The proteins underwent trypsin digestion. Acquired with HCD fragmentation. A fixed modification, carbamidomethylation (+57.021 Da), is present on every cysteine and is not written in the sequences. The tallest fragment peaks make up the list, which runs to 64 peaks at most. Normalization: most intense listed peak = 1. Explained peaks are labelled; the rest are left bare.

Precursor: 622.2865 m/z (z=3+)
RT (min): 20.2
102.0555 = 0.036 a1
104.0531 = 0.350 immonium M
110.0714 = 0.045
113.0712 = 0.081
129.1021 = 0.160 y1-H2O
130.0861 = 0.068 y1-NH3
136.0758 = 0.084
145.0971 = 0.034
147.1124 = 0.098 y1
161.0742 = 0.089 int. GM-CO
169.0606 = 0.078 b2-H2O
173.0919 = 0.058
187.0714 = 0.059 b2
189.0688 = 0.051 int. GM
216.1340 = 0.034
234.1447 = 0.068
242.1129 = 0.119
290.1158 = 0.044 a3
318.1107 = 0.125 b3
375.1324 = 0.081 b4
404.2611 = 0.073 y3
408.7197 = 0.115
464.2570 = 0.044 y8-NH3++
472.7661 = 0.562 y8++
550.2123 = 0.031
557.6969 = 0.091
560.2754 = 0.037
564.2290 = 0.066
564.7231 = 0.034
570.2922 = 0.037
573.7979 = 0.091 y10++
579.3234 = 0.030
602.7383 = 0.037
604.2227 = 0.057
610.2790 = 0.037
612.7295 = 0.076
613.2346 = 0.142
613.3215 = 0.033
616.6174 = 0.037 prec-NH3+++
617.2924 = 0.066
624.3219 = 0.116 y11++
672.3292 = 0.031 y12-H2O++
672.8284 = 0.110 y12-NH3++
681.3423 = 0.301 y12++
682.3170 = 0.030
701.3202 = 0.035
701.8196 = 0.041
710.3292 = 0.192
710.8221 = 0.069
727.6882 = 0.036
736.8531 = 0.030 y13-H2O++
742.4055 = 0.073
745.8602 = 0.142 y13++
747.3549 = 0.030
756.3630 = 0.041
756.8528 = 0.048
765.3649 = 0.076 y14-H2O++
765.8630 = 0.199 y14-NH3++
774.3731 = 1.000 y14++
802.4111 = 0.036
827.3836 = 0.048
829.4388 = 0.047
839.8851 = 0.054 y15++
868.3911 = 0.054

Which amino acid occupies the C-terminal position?
Lysine (K).

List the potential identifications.
[Acetyl]-SGMGENTSDPSRAETRK
Assignment confidence: 0.99

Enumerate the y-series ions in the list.
y1, y3, y8, y10, y11, y12, y13, y14 and y15.